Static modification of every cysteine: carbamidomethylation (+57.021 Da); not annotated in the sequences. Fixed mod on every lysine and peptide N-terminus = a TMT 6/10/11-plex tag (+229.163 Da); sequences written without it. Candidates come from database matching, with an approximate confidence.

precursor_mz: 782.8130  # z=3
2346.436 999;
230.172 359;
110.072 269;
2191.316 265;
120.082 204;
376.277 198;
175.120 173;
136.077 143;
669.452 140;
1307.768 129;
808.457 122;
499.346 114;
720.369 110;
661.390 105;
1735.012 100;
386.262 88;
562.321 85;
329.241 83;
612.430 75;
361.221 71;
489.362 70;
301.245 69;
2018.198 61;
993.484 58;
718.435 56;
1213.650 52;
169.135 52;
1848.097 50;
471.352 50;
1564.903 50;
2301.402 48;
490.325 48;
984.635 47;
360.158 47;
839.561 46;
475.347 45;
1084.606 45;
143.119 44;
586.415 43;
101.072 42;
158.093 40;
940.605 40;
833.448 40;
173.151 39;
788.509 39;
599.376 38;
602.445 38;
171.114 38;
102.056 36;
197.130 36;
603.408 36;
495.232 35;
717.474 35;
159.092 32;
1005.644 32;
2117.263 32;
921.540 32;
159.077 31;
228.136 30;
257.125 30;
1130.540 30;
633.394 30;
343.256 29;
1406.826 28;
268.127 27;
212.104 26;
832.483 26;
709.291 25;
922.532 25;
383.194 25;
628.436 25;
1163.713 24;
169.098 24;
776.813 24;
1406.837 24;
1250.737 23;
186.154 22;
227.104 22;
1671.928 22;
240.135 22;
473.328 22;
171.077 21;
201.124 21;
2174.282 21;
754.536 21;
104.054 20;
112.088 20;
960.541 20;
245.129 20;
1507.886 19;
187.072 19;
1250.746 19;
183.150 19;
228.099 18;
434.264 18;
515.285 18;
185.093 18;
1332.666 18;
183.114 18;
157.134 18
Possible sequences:
1. VGLLGIGTVGSGTFNVLKR | 99%
Modifications: only the fixed ones | Molecular formula: C101[13C]8H186N26[15N]2O28 | Mass error: -1.2 ppm | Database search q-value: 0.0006
Labelled peaks: 112.088 (imm(R-17)); 120.082 (imm(F)); 158.093 (y1-17); 175.120 (y1); 228.136 (int GIG); 230.172 (intact tag); 301.245 (a1); 329.241 (b1); 386.262 (b2); 471.352 (a3); 499.346 (b3); 612.430 (b4); 628.436 (y3-17); 669.452 (b5); 776.813 (precursor-18^3); 839.561 (b7); 940.605 (b8); 1005.644 (y6); 1163.713 (y8); 1250.737 (y9); 1307.768 (y10); 1406.837 (y11); 1507.886 (y12); 1564.903 (y13); 1735.012 (y15); 1848.097 (y16); 2018.198 (y18); 2346.436 (precursor)

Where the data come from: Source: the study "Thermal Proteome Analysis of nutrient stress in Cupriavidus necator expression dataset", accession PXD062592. The origin of the sample is Cupriavidus necator H16. The proteins were cleaved with trypsin. The spectra were recorded on Q Exactive. The software merged each recognised isotope cluster into one peak at charge 1.